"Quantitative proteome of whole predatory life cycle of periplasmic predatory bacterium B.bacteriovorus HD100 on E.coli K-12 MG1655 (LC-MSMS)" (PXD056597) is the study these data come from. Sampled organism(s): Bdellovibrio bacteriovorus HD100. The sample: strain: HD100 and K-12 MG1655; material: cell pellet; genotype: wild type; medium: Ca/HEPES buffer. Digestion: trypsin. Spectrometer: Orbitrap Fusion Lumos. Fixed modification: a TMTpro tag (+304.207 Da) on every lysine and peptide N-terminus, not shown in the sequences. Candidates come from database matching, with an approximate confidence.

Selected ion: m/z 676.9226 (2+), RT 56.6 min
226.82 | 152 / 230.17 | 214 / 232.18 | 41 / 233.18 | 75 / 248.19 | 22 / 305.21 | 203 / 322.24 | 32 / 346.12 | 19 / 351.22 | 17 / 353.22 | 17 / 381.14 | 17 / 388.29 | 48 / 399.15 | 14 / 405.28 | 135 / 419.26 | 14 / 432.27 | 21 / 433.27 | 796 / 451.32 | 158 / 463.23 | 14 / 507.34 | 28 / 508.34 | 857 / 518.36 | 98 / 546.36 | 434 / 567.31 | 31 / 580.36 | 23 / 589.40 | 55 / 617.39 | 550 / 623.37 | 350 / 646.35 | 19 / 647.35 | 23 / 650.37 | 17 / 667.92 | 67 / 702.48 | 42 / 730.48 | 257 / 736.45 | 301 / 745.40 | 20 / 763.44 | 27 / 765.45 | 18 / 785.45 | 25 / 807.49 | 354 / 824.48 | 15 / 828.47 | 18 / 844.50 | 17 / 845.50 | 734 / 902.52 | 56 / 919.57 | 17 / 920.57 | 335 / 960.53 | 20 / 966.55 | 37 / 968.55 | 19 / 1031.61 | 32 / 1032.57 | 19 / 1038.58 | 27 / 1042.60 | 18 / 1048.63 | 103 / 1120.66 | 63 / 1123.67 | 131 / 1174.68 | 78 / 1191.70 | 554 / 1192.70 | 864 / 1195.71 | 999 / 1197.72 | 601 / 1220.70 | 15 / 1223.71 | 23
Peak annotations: 305.21 -> intact tag, 405.28 -> a1, 433.27 -> b1, 451.32 -> y1, 508.34 -> y2, 518.36 -> a2, 546.36 -> b2, 589.40 -> a3, 617.39 -> b3, 623.37 -> y3, 667.92 -> parent-H2O²⁺, 702.48 -> a4, 730.48 -> b4, 736.45 -> y4, 807.49 -> y5, 828.47 -> b5-NH3, 845.50 -> b5, 902.52 -> b6, 920.57 -> y6
Top candidate: QLALDGK (0.50) / QLAIDGK (0.50)
Mass alone cannot separate the I and L versions.
Measured neutral mass: 1351.831 Da